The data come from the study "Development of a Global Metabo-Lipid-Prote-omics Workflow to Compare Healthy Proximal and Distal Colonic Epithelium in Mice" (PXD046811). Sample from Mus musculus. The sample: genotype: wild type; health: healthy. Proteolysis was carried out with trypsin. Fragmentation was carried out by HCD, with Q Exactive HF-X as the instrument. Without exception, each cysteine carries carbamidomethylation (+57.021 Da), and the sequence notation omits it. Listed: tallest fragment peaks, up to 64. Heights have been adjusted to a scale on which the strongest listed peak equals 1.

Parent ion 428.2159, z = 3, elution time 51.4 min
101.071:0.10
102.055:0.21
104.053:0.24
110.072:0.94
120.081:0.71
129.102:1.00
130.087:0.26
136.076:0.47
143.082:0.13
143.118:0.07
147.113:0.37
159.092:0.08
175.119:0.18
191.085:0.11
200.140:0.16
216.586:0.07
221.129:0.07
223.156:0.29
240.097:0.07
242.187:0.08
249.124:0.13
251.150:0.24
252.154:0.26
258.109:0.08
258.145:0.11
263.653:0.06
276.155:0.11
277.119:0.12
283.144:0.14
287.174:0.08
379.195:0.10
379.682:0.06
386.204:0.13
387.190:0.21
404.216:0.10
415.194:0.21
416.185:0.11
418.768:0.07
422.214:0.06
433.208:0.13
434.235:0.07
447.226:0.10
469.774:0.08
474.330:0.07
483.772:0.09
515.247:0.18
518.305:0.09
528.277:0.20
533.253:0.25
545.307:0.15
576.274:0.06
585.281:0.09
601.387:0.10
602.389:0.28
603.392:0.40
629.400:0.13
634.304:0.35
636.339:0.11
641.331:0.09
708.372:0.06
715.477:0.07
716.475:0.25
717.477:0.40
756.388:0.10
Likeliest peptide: LKFEMTEQEK [secure, 99%]
Formula: C56H91N13O19S
Calculated monoisotopic mass: 1281.6275 Da
Precursor mass error: -1.3 ppm
Bonds covered: 7 of 9
Protein: Sarcolemmal membrane-associated protein (Slmap, Q3URD3)
Organism: Mus musculus
Precursor neutral mass: 1281.626 Da
Stretches of unproven order: F3-M5
Assigned peaks:
y1 147.113
y2 276.155
y3 404.216
y4 533.253
y5 634.304
y9 2+ 585.281
b2 242.187
y1-H2O 129.102
y1-NH3 130.087
y2-H2O 258.145
y3-H2O 386.204
y3-NH3 387.190
y4-H2O 515.247
y9-H2O 2+ 576.274
parent-H2O 3+ 422.214
imm. Q 101.071
imm. E 102.055
imm. M 104.053
imm. F 120.081